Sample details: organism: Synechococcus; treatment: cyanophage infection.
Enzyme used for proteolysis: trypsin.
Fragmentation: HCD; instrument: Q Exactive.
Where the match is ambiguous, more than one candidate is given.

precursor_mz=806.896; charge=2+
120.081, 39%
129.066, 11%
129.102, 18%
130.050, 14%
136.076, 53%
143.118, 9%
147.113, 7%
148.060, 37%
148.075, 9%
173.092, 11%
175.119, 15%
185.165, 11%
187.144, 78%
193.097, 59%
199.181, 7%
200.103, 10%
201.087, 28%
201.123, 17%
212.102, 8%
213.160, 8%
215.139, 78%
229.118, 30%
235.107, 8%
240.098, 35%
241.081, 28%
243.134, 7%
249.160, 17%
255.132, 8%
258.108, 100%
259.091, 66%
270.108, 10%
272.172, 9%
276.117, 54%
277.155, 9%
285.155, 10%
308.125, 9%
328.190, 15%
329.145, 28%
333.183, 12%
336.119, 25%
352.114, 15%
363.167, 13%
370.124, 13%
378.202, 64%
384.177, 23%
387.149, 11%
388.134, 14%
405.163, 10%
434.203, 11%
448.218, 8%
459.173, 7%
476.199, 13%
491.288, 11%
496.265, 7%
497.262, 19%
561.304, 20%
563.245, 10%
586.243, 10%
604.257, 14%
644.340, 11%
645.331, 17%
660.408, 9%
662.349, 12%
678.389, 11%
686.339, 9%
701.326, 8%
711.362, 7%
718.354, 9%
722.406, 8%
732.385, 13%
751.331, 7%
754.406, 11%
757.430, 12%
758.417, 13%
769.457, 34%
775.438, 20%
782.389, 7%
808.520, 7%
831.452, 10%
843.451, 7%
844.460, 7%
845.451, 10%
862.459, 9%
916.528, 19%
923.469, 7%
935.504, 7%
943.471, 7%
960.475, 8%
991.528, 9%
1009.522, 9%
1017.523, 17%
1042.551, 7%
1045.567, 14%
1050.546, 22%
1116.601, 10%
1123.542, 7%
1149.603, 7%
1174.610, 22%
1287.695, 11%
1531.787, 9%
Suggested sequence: TIYIGNLSFQAEQE
Posterior probability: 99%
PTMs: none
Chemical formula: C72H109N17O25
Theoretical neutral mass: 1611.7781 Da
Intensity explained: 56%
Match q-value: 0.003
Precursor neutral mass: 1611.777 Da
Peptide ends: one end was not made by the enzyme
Assignments: 120.08 -> immonium F, 130.05 -> y1-H2O, 136.08 -> immonium Y, 148.06 -> y1, 173.09 -> internal AE-CO, 187.14 -> a2, 200.10 -> internal QA, 201.09 -> internal AE, 201.12 -> internal LS, 215.14 -> b2, 235.11 -> internal SF, 249.16 -> internal IY-CO, 258.11 -> y2-H2O, 259.09 -> y2-NH3, 276.12 -> y2, 277.16 -> internal IY, 285.16 -> internal IGN, 329.15 -> internal QAE, 363.17 -> internal SFQ, 378.20 -> b3, 387.15 -> y3-H2O, 388.13 -> y3-NH3, 405.16 -> y3, 434.20 -> internal SFQA, 448.22 -> internal YIGN, 459.17 -> y4-NH3, 476.20 -> y4, 491.29 -> b4, 586.24 -> y5-H2O, 604.26 -> y5, 644.34 -> b6-H2O, 645.33 -> b6-NH3, 662.35 -> b6, 751.33 -> y6, 757.43 -> b7-H2O, 758.42 -> b7-NH3, 775.44 -> b7, 844.46 -> b8-H2O, 845.45 -> b8-NH3, 862.46 -> b8, 991.53 -> b9-H2O, 1009.52 -> b9